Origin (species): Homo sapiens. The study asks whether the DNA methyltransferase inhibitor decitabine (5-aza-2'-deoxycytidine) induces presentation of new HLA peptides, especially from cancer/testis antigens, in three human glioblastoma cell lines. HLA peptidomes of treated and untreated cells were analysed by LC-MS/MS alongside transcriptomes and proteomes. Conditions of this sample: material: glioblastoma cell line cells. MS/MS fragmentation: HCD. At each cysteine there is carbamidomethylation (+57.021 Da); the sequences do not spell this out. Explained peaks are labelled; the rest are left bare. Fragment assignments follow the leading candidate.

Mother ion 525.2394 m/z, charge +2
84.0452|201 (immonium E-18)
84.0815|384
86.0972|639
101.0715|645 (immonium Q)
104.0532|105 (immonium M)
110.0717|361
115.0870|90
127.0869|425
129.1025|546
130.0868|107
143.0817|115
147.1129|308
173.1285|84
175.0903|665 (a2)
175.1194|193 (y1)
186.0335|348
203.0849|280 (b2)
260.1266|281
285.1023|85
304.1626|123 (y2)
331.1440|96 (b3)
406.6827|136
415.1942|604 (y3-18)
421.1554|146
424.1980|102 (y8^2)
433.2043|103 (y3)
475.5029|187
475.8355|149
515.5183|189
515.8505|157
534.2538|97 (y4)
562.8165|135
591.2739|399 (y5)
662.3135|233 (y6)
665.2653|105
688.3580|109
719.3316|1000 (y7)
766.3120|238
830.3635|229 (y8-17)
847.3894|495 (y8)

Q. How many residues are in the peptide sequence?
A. 10 residues in total.

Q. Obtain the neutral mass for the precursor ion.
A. 1048.464 Da; that is (m/z − 1.00728) times 2.

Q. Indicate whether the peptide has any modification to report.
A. Yes. What should be reported: deamidation on Q8.

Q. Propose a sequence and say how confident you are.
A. AMQGAGTQ(+0.98)ER (prob. 99%)